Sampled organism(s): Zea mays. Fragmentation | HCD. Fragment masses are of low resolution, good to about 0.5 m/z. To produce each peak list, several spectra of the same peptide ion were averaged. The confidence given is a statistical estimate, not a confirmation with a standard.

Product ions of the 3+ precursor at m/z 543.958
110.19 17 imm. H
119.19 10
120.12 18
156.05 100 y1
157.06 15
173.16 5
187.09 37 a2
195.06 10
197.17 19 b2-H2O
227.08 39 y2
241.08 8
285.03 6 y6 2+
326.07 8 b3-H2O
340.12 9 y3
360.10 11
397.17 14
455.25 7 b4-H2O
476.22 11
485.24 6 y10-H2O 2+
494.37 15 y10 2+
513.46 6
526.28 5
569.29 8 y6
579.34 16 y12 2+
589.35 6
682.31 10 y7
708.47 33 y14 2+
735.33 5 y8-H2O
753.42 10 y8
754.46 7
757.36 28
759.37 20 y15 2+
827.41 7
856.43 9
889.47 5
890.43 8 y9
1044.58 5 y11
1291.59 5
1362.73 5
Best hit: LTEELGPHALASALAH
Confidence: near certain
Other contenders: none close
Elemental formula: C72H116N20O23
Monoisotopic mass: 1628.8522 Da
Bond coverage: 12 of 15